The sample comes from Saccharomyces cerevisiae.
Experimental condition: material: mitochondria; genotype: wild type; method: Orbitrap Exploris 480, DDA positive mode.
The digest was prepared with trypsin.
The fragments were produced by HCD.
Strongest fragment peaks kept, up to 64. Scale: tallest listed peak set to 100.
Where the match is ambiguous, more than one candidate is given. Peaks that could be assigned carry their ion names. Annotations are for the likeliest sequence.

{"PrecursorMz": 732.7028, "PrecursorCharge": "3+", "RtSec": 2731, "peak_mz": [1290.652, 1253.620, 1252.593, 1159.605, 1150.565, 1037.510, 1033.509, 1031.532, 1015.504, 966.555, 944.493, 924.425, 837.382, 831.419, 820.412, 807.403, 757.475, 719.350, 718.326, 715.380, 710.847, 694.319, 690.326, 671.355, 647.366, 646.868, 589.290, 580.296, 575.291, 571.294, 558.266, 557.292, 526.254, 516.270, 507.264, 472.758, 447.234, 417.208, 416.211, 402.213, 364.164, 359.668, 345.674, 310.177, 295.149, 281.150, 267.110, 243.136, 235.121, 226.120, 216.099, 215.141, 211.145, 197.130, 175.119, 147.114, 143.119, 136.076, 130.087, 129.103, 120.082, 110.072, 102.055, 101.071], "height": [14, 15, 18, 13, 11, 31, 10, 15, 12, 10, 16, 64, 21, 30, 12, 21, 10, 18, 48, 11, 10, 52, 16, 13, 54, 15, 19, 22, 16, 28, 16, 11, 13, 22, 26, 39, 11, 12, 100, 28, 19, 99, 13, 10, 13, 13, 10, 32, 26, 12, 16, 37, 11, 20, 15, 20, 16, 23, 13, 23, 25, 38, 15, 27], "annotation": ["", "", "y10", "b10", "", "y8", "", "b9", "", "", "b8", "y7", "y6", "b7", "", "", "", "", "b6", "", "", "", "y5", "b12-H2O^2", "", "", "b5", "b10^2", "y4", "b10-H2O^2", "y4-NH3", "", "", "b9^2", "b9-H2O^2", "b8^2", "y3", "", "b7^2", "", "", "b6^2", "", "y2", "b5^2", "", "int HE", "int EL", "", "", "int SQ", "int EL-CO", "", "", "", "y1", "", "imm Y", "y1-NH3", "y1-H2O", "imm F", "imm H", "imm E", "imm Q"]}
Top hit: (pyro)-QRPSHELLSQLSFDQHYK (confidence 99%)
PTMs: cyclisation to pyroglutamate on the N-terminus; Molecular formula: C98H146N28O30; Calculated monoisotopic mass: 2195.0760 Da; Mass error: +4.8 ppm; Explained intensity: 67%; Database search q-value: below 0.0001; Taxon: Saccharomyces cerevisiae